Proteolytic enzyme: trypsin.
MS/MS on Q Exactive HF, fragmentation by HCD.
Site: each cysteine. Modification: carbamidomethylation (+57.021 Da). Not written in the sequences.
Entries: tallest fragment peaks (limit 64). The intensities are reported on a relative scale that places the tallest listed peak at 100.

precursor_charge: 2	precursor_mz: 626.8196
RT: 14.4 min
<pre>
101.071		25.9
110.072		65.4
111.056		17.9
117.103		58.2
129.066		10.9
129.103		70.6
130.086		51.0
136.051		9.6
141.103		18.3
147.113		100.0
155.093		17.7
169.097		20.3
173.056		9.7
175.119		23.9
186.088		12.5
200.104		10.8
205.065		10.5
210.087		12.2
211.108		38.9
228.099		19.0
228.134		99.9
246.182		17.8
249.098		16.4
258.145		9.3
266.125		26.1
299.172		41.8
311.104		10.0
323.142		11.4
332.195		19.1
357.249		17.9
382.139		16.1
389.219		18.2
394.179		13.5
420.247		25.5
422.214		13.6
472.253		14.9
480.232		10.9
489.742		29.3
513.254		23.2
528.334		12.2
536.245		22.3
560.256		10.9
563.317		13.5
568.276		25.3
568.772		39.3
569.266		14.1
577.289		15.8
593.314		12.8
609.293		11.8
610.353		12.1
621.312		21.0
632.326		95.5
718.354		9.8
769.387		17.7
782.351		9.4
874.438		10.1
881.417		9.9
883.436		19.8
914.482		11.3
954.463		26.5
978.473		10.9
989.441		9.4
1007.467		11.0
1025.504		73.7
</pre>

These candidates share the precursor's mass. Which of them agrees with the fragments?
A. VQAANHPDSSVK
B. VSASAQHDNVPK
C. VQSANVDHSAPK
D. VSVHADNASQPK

Answer: A
b and y ions matched in the spectrum: 13 for A, 3 for B, 5 for C and 4 for D.

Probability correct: 0.99
Identified fragments: y1 at 147.113 | b2 at 228.134 | y6 at 632.326 | y10 at 1025.504 | y1-H2O at 129.103 | Imm-H at 110.072 | y1-NH3 at 130.086 | b3 at 299.172 | y11-NH3 2+ at 568.772 | b2-NH3 at 211.108 | y9 at 954.463 | Imm-Q at 101.071 | y4 at 420.247 | y11-H2O 2+ at 568.276 | y10 2+ at 513.254 | b6 at 621.312 | y8 at 883.436 | y2 at 246.182 | y7 at 769.387 | y11 2+ at 577.289 | a6 at 593.314 | int(AN) at 186.088 | int(QA) at 200.104 | b10-H2O at 989.441